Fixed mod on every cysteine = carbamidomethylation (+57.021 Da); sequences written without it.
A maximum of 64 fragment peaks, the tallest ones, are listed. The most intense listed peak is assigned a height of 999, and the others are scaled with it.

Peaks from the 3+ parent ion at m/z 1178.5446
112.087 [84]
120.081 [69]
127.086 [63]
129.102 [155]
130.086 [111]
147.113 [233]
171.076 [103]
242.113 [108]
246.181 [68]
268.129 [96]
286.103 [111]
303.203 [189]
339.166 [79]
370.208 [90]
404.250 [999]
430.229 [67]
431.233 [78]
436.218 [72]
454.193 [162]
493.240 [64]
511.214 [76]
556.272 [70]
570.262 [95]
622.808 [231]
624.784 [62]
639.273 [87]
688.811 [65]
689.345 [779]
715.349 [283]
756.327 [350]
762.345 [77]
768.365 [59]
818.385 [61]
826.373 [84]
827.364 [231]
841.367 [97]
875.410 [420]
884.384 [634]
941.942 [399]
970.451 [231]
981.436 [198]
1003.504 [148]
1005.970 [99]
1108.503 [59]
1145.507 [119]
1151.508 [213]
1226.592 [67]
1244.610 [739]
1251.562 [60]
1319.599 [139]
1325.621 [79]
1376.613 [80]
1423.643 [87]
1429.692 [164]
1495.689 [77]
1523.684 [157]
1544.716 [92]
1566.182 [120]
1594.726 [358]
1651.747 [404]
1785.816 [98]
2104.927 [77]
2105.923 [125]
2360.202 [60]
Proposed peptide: GAP[+15.9949]GDRGEAGPP[+15.9949]GPAGFAGPP[+15.9949]GADGQP[+15.9949]GAKGEP[+15.9949]GDTGVK [0.70]
Ions assigned:
112.087 [84] [imm(R-NH3)]
120.081 [69] [imm(F)]
127.086 [63] [?]
129.102 [155] [y1-H2O]
130.086 [111] [y1-NH3]
147.113 [233] [y1]
171.076 [103] [int. P[+15.9949]G]
242.113 [108] [b3]
246.181 [68] [y2]
268.129 [96] [int. GPP[+15.9949]]
286.103 [111] [int. P[+15.9949]GD]
303.203 [189] [y3]
339.166 [79] [int. AGPP[+15.9949]]
370.208 [90] [int. P[+15.9949]GAK]
404.250 [999] [y4]
430.229 [67] [?]
431.233 [78] [?]
436.218 [72] [int. PP[+15.9949]GPA]
454.193 [162] [int. PP[+15.9949]GAD]
493.240 [64] [int. PP[+15.9949]GPAG]
511.214 [76] [int. PP[+15.9949]GADG]
556.272 [70] [int. P[+15.9949]GAKGE]
570.262 [95] [b6]
622.808 [231] [y13++]
624.784 [62] [b14++]
639.273 [87] [?]
688.811 [65] [b16++]
689.345 [779] [y7]
715.349 [283] [y15++]
756.327 [350] [b8]
762.345 [77] [b17++]
768.365 [59] [?]
818.385 [61] [y8]
826.373 [84] [b19++]
827.364 [231] [b9]
841.367 [97] [?]
875.410 [420] [y9]
884.384 [634] [b10]
941.942 [399] [y20++]
970.451 [231] [y21++]
981.436 [198] [b11]
1003.504 [148] [y10]
1005.970 [99] [y22++]
1108.503 [59] [?]
1145.507 [119] [b26++]
1151.508 [213] [b13]
1226.592 [67] [y13-H2O]
1244.610 [739] [y13]
1251.562 [60] [?]
1319.599 [139] [b15]
1325.621 [79] [y29++]
1376.613 [80] [b16]
1423.643 [87] [?]
1429.692 [164] [y15]
1495.689 [77] [a17]
1523.684 [157] [b17]
1544.716 [92] [y16]
1566.182 [120] [?]
1594.726 [358] [b18]
1651.747 [404] [b19]
1785.816 [98] [y19]
2104.927 [77] [b24]
2105.923 [125] [b24 iso1]
2360.202 [60] [?]

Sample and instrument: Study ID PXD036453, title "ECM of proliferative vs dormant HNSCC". The study's record names Homo sapiens and Mus musculus. Experimental condition: strain: HEp3; material: tumor xenograft; health: head and neck squamous cell carcinoma; tumor state: proliferative; extract: decellularized ECM-enriched insoluble fraction. Digestion protease: trypsin. Spectra were acquired on LTQ Orbitrap Velos.